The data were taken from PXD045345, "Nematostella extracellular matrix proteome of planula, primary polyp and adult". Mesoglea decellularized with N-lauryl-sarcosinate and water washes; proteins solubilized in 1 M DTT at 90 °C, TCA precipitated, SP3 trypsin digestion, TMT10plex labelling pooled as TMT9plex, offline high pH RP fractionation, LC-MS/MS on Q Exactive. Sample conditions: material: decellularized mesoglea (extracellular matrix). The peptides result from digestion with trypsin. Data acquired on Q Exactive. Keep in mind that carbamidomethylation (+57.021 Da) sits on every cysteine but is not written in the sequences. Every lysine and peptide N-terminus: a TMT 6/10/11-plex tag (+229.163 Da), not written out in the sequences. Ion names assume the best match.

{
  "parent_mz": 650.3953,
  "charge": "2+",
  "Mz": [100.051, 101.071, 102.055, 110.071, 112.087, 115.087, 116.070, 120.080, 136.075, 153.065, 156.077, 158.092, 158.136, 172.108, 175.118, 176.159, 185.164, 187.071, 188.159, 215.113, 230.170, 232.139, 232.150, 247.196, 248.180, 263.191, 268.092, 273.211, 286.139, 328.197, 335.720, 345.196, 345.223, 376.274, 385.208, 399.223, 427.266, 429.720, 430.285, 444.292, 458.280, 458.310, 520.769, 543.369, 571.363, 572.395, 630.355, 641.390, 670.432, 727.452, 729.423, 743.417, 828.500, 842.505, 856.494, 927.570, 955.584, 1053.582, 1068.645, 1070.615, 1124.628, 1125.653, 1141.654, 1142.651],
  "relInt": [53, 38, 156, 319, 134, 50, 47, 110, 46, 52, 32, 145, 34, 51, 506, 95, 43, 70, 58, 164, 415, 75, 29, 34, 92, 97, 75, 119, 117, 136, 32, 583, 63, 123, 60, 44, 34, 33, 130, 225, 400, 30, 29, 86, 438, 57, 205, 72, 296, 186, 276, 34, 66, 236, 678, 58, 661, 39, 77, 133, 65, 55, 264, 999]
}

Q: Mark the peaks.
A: imm. E at 102.055; imm. R-NH3 at 112.087; y(1)-NH3 at 158.092; y(1) at 175.118; int GE at 187.071; y(2)-NH3 at 215.113; whole tag at 230.170; y(2) at 232.139; int VGE at 286.139; y(3)-NH3 at 328.197; b(1) at 345.196; y(3) at 345.223; int VGEV at 385.208; int IVGE at 399.223; y(4)-NH3 at 427.266; a(2) at 430.285; y(4) at 444.292; b(2) at 458.280; a(3) at 543.369; b(3) at 571.363; y(6) at 630.355; precursor-H2O(2+) at 641.390; b(4) at 670.432; b(5) at 727.452; y(7) at 729.423; a(6) at 828.500; y(8) at 842.505; b(6) at 856.494; b(8) at 1068.645

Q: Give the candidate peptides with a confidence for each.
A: DLIVGEVIGR
Confidence: 99%
Lower-ranked matches: nothing close